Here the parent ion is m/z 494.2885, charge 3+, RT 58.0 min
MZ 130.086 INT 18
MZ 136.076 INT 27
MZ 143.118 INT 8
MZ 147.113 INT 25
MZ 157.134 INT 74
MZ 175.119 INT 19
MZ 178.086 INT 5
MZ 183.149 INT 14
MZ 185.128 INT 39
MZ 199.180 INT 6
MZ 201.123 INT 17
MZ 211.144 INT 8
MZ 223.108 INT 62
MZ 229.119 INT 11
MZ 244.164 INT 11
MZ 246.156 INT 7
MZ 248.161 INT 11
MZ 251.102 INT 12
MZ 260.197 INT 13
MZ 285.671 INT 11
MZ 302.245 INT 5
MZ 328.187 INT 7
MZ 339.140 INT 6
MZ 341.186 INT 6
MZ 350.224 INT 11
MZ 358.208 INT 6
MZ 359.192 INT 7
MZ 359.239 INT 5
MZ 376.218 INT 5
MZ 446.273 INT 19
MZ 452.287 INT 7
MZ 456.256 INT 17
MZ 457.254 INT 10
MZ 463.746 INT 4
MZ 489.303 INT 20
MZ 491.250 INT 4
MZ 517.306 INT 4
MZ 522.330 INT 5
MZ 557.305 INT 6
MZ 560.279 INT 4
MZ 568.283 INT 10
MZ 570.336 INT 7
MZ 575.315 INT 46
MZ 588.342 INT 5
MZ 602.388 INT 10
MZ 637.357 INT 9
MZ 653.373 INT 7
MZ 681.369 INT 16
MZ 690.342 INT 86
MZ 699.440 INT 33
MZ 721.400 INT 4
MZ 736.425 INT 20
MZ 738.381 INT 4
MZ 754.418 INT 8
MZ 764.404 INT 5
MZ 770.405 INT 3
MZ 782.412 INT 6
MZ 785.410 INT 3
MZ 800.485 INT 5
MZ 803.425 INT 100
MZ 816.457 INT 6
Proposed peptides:
1. IARDPQTPILQTK (99%)
Modifications: none
Formula: C65H113N19O20
Monoisotopic mass: 1479.8409 Da
Bond coverage: 9 of 12
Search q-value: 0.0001
From protein: Targeting protein for Xklp2 (Tpx2, A2APB8)
Location: 363-375
Taxon: Mus musculus
Neutral mass: 1479.844 Da
Ions assigned: 157.134 = a2 | 185.128 = b2 | 699.440 = y6 | 147.113 = y1 | 489.303 = y4 | 130.086 = y1-NH3 | 456.256 = b4 | 681.369 = b6 | 350.224 = y6^2 | 248.161 = y2 | 602.388 = y5 | 754.418 = a7 | 359.192 = y3-NH3 | 452.287 = internal PILQ | 653.373 = a6 | 782.412 = b7 | 358.208 = y3-H2O | 341.186 = b6^2 | 376.218 = y3 | 764.404 = b7-H2O | 800.485 = y7
Another precursor seems to contribute: ALLDESLAR, 2+, precursor 494.28. Ions: 175.119 = y1 | 246.156 = y2 | 359.239 = y3 | 446.273 = y4 | 575.315 = y5 | 690.342 = y6 | 803.425 = y7

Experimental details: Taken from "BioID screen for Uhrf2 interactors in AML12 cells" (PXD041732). Species: Mus musculus. Digest: trypsin. The mass spectrometer used for acquisition was Q Exactive HF.